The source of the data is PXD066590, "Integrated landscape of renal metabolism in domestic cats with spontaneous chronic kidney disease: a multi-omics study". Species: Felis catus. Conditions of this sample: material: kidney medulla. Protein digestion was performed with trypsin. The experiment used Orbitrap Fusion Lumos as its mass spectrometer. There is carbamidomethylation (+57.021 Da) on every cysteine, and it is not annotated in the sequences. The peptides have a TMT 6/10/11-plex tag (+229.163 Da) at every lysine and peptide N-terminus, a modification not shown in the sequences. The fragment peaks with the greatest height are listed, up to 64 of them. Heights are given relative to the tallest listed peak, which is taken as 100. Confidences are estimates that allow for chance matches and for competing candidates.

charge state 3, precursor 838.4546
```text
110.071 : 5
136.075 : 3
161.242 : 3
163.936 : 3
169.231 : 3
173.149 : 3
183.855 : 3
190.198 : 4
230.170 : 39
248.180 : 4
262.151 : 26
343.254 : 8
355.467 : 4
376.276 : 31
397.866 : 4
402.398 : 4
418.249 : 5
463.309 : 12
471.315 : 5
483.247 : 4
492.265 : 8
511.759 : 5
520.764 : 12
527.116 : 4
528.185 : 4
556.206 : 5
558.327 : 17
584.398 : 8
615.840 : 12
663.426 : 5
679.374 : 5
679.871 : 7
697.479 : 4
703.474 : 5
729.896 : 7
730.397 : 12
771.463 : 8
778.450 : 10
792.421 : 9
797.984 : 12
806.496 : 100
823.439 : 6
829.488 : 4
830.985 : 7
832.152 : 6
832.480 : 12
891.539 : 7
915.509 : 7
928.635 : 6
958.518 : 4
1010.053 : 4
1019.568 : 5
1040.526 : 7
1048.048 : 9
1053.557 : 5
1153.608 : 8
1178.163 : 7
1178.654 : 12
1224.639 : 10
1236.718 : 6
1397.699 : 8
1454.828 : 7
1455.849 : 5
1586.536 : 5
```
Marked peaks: 376.276 is y1 +K, 463.309 is y2 +S, 663.426 is y4 +TV, 778.450 is y5 +D, 891.539 is y6 +L, 1040.526 is b8, 520.764 is b8++, 1153.608 is b9 +I, 1224.639 is b10 +A, 483.247 is b7-H2O++, 511.759 is b8-H2O++, 110.071 is imm H, 230.170 is cleaved tag
Sequence: GHLSEETGIAPSDVLDTVSK
Estimated confidence: probable, 90%
Molecular formula: C103[13C]8H183N25[15N]2O38
Calculated monoisotopic mass: 2512.3426 Da
Bonds covered: 8 of 19
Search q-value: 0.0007
Protein match: HBS1-like protein (HBS1L, A0ABI7X7N3)
Location: 196-215
Measured neutral mass: 2512.342 Da
Order taken from the database: G1-G8, P11-V14, T17-V18